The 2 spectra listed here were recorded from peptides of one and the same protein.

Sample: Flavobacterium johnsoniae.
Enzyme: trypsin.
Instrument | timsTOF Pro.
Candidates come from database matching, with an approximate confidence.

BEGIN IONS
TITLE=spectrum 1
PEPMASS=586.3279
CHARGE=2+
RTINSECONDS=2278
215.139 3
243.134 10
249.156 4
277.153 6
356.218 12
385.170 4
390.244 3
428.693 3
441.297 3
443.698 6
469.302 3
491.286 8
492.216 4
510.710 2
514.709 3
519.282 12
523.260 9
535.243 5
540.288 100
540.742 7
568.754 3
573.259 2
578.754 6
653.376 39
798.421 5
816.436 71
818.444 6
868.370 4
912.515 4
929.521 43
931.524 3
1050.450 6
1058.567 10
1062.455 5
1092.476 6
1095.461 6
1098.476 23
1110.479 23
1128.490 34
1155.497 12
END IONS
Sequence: LEIYIPNGPR (99%)
Ions assigned: {"y(5)": 540.288, "y(7)": 816.436, "y(8)": 929.521, "y(6)": 653.376, "b(4)": 519.282, "b(3)": 356.218, "y(9)": 1058.567, "b(2)": 243.134, "y(5)-NH3": 523.260, "a(4)": 491.286, "IY internal": 277.153, "a(2)": 215.139}

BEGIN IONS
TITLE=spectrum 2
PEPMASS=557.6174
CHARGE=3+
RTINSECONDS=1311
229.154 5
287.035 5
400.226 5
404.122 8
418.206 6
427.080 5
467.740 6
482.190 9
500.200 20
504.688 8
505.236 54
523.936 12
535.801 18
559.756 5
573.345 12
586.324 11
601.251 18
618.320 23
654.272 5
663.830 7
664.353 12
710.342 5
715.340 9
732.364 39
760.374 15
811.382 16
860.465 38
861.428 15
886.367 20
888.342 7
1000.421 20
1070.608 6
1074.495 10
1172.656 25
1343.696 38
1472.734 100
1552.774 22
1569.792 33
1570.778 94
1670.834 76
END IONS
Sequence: TPEGDTPIKNLSGGER (99%)
Ions assigned: {"y(14)": 1472.734, "prec": 1670.834, "y(5)": 505.236, "y(7)": 732.364, "y(13)": 1343.696, "y(8)": 860.465, "y(15)": 1569.792, "y(6)": 618.320, "y(15)-NH3": 1552.774, "b(5)": 500.200, "y(10)^2+": 535.801, "b(6)": 601.251, "b(8)": 811.382, "y(15)^3+": 523.936, "y(11)^2+": 586.324, "b(5)-H2O": 482.190, "y(7)-NH3": 715.340, "y(13)-NH3^2+": 663.830, "y(10)": 1070.608, "y(4)": 418.206}

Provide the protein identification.
Energy-dependent translational throttle protein EttA (ettA, A0A1M5SNN9).

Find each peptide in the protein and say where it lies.
TPEGDTPIKNLSGGER (162-177), LEIYIPNGPR (318-327).

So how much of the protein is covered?
Of the 563 residues in the protein, the peptides cover 26, or 5%.